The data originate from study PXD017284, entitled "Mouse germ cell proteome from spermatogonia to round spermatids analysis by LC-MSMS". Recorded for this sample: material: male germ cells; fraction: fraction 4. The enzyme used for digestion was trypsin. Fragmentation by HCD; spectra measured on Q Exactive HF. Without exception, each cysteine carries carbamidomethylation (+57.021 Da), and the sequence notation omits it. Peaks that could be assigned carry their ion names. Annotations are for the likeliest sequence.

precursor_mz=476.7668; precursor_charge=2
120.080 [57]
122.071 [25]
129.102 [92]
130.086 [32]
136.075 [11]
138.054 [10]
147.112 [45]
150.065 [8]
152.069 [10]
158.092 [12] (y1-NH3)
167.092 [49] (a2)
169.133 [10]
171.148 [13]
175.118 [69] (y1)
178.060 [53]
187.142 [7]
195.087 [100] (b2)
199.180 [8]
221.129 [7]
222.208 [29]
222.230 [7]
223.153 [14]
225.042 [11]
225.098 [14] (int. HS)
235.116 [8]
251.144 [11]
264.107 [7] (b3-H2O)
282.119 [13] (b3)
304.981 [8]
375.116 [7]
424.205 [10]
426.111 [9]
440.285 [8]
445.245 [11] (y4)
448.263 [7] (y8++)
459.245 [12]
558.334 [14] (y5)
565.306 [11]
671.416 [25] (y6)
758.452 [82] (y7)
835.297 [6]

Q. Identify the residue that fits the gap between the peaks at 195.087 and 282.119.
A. The gap comes to 87.032. The residue that fits is serine (S), residue mass 87.032.

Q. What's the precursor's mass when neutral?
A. Using (m/z − 1.00728) × 2, the mass is 951.519 Da.

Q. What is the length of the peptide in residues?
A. Number of residues: 9.

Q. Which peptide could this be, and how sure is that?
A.
  GHSLLQAAR, near certain

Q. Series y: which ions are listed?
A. y1, y4, y5, y6, y7 and y8.